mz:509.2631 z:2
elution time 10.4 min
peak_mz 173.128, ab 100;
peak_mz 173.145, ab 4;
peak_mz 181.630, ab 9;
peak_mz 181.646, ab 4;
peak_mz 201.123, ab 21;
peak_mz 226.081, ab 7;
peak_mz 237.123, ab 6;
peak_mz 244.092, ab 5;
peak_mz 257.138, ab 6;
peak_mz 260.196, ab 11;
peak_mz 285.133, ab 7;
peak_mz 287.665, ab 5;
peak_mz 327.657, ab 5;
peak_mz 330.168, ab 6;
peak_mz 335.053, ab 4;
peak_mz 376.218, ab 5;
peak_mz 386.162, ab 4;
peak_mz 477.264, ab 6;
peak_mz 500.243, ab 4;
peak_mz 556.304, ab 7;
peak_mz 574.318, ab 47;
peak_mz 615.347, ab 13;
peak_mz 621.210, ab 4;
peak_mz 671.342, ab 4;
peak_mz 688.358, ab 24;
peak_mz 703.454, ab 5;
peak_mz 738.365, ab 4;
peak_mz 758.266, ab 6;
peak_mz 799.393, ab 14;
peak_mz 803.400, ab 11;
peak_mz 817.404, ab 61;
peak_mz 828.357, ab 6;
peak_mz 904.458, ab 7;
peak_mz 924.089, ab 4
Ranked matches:
- SIENPTQTK 99%
Mods: none; Molecular formula: C42H72N12O17; Error: -2.2 ppm; Cleavages seen: 5 of 8; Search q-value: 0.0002; Protein's organism: Saccharomyces cerevisiae; Measured neutral mass: 1016.512 Da
Fragment ions:
173.128  a2
201.123  b2
226.081  internal EN-H2O
244.092  internal EN
287.665  y5++
330.168  b3
376.218  y3
477.264  y4
556.304  y5-H2O
574.318  y5
671.342  y6-NH3
688.358  y6
799.393  y7-H2O
817.404  y7

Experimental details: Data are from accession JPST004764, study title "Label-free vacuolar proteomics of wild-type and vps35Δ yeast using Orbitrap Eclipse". organism=Saccharomyces cerevisiae. Recorded for this sample: strain: BY4741; material: isolated vacuoles; genotype: wild type; time: stationary phase. Enzymatic digestion was performed using trypsin. Tandem mass spectra were obtained on Orbitrap Eclipse by means of HCD fragmentation.